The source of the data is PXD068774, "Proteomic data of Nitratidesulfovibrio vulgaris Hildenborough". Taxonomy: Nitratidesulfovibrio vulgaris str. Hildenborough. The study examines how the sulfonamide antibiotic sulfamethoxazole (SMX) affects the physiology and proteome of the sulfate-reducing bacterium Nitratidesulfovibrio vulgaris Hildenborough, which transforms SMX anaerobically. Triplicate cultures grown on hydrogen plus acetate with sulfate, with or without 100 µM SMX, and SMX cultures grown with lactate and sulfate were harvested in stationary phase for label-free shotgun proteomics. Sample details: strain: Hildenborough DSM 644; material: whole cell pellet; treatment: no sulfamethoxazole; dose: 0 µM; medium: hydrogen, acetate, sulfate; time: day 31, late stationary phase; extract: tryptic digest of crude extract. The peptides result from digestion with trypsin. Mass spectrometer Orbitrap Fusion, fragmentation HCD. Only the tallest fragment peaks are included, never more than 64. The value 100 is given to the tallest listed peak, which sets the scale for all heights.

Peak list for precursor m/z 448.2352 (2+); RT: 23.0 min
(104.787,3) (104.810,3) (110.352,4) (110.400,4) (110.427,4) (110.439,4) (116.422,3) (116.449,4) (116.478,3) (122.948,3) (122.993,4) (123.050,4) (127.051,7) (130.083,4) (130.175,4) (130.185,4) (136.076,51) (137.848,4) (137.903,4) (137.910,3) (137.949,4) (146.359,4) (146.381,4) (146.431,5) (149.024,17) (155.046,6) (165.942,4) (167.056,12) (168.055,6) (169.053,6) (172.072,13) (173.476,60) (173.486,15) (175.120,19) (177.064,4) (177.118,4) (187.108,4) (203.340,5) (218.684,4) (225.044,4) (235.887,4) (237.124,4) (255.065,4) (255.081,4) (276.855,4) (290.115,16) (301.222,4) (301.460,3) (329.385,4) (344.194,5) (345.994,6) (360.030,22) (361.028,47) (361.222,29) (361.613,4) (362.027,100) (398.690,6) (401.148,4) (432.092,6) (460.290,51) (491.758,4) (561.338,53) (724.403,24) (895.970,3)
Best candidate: GNYTVSVR (confidence 0.99)
Molecular formula: C38H62N12O13
Mass error: -0.1 ppm
Share of listed intensity explained: 34%
Backbone bonds with an ion: 5 of 7
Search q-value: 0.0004
Protein: Heterodisulfide reductase, putative (DVU_0848, Q72DT1)
Location: 87-94
Protein's organism: Nitratidesulfovibrio vulgaris
Precursor neutral mass: 894.456 Da
Residues the ladder does not order: G1-N2, S6-V7
Peak assignments: 136.08 Imm-Y, 155.05 b2-NH3, 172.07 b2, 175.12 y1, 344.19 y3-NH3, 361.22 y3, 460.29 y4, 561.34 y5, 724.40 y6